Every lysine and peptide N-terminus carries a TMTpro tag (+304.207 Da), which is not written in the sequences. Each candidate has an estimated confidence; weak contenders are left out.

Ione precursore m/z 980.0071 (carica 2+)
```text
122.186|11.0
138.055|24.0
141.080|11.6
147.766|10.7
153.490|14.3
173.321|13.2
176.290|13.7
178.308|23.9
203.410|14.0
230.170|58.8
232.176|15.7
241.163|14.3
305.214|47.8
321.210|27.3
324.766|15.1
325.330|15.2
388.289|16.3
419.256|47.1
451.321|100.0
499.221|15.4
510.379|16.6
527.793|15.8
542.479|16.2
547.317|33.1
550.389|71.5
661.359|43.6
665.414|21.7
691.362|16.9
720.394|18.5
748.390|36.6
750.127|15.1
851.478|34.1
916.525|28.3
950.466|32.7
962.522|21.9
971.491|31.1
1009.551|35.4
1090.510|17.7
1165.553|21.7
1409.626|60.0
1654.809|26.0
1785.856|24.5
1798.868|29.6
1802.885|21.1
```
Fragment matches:
- 451.321: y1
- 550.389: y2
- 665.414: y3
- 851.478: y5
- 1009.551: y7
- 419.256: b1
- 547.317: b2
- 661.359: b3
- 748.390: b4
- 950.466: b5
- 1165.553: b8
- 1409.626: b10
- 720.394: a4
- 971.491: parent-NH3^2+
- 305.214: intact tag
Top candidate: NQNSW[Oxidation]GTGEDVK
Estimated confidence: 0.90
Modifications: oxidation on W5 | Molecular formula: C71[13C]14H133N19[15N]4O29 | Theoretical neutral mass: 1957.9991 Da | Matched intensity: 53% | Bonds covered: 10 of 11 | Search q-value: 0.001 | Source protein: Lamin-B1 (Lmnb1, P14733) | Residues: 518-529 | Protein's organism: Mus musculus | Residues the ladder does not order: G6-T7

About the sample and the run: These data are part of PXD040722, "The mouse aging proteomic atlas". Organism of origin: Mus musculus. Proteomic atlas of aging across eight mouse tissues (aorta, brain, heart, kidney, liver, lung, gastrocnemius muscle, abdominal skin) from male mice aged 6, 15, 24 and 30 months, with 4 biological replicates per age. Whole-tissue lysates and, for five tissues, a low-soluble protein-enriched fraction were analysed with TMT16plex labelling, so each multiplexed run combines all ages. Recorded for this sample: strain: C57BL/6J; genotype: wild type; mixed in run: ages 6, 15, 24 and 30 months. Proteins were cut into peptides with trypsin. Acquired on Orbitrap Fusion Lumos.